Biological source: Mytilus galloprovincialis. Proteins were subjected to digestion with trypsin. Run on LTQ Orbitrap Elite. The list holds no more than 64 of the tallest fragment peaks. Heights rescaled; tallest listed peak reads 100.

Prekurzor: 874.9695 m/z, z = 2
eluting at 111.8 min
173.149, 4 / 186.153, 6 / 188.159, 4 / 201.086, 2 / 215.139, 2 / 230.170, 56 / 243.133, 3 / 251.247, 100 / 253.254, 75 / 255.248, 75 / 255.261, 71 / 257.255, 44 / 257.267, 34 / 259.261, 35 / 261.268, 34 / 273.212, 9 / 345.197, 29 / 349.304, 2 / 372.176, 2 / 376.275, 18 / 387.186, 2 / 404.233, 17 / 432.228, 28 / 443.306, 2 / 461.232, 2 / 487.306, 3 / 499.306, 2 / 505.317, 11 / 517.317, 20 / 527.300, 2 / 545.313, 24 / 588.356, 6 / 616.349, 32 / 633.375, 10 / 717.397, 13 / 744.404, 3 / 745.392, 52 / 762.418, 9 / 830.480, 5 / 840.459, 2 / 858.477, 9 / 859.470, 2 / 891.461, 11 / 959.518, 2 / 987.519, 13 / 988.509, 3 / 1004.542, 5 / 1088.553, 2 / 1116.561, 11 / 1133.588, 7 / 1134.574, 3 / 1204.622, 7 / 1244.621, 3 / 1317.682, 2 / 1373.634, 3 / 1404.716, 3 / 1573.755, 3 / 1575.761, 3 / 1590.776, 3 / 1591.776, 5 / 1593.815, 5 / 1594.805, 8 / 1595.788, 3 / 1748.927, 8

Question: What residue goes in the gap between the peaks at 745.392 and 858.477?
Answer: The separation is 113.085, consistent with leucine or isoleucine (L/I) at residue mass 113.084.

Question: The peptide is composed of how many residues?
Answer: 11 residues in total.

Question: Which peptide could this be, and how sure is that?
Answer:
1. [TMT6plex]-DSLAEIEEQEK[TMT6plex], high, 99%

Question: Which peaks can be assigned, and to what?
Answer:
intact tag: 230.17
b1: 345.20
internal EIE: 372.18
y1: 376.28
a2: 404.23
b2: 432.23
y2-H2O: 487.31
y2: 505.32
a3: 517.32
b3-H2O: 527.30
b3: 545.31
a4: 588.36
b4: 616.35
y3: 633.38
a5: 717.40
y4-H2O: 744.40
b5: 745.39
y4: 762.42
a6: 830.48
b6-H2O: 840.46
b6: 858.48
y5: 891.46
a7: 959.52
b7: 987.52
y6: 1004.54
b8: 1116.56
y7: 1133.59
y8: 1204.62
b9: 1244.62
precursor: 1748.93